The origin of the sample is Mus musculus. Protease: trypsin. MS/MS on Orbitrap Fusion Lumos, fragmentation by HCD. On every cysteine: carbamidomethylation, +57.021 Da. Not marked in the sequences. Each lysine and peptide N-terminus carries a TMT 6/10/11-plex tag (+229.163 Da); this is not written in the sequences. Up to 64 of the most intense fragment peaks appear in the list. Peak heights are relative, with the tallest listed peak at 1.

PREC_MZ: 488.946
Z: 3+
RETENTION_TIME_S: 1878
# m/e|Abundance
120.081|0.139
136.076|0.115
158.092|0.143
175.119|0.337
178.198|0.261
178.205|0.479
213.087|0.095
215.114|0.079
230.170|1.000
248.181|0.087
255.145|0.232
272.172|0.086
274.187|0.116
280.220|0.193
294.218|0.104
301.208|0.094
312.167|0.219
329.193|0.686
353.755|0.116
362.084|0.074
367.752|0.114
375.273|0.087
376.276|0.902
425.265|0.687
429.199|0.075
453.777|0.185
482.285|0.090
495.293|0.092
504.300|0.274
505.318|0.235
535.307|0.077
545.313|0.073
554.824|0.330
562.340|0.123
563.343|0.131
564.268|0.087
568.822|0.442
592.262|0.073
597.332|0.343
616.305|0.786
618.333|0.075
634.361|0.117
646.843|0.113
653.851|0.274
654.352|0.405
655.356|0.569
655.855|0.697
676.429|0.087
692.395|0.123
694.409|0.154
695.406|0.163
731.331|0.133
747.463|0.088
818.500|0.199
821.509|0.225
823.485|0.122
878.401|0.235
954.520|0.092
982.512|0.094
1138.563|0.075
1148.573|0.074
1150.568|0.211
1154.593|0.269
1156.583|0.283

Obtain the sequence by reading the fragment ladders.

The precursor ion at m/z 488.946 carries charge 3+, so its neutral mass is 1463.816 Da.

We read the y series from the C-terminus, starting from water plus a proton (19.018):
y1 175.119: +156.101 = R
y2 272.172: +97.053 = P
y3 329.193: +57.021 = G
y ion 616.305: +287.112 = a gap (could be T + W, in either order)
y ion 731.331: +115.026 = D
y ion 878.401: +147.070 = F
Difference between MH+ and the last y ion: 586.42 = K(+229.16) with the terminal +229.16

That gives KFD(287.112 Da)GPR; these steps do not settle the rest.

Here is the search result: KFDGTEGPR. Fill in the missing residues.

GTE accounts for the 287.112 gap (calc. 287.112).
The whole peptide comes to 1463.814 Da, against 1463.816 measured.

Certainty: 0.99
Annotated peaks: 120.081 -> immonium F | 158.092 -> y1-NH3 | 175.119 -> y1 | 230.170 -> cleaved tag | 255.145 -> y2-NH3 | 272.172 -> y2 | 294.218 -> b1++ | 312.167 -> y3-NH3 | 329.193 -> y3 | 367.752 -> b2++ | 425.265 -> b3++ | 453.777 -> b4++ | 495.293 -> b5-H2O++ | 504.300 -> b5++ | 568.822 -> b6++ | 597.332 -> b7++ | 616.305 -> y6 | 731.331 -> y7 | 878.401 -> y8